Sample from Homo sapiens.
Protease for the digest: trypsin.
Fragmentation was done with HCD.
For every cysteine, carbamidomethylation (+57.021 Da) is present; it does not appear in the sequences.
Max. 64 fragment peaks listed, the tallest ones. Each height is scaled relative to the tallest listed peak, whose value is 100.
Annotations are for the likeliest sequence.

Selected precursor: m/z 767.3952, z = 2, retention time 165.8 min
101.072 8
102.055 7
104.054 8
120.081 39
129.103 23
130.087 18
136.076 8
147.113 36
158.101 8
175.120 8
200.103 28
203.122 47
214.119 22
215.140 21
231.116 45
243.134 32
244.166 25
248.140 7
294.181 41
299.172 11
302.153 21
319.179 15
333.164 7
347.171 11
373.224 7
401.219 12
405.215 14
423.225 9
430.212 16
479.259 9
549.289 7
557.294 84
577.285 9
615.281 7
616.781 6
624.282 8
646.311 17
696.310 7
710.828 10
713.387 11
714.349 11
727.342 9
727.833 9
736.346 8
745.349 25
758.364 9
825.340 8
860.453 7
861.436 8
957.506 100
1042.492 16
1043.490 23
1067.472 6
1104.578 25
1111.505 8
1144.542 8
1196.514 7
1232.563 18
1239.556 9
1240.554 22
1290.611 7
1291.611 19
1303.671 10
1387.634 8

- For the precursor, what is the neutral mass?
  The neutral mass is 1532.776 Da, from (m/z − 1.00728) × 2.

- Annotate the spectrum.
  - 101.072: Q immonium
- 102.055: E immonium
- 104.054: M immonium
- 120.081: F immonium
- 129.103: y1-H2O
- 130.087: y1-NH3
- 147.113: y1
- 200.103: internal-AQ
- 203.122: a2
- 231.116: b2
- 244.166: y2
- 299.172: internal-VAQ
- 302.153: b3
- 347.171: internal-AQF
- 401.219: internal-PFGV
- 430.212: b4
- 479.259: y9++
- 549.289: a5
- 557.294: y5
- 577.285: b5
- 713.387: y7
- 860.453: y8
- 957.506: y9
- 1104.578: y10
- 1144.542: b11-NH3
- 1290.611: b12
- 1303.671: y12

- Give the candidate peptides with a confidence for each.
  MVAQFPFGVPSEPK
Confidence: 99%

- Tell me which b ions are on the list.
  b2, b3, b4, b5 and b12.

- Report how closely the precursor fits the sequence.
  Theory gives m/z 767.3921; the error is then +4.0 ppm.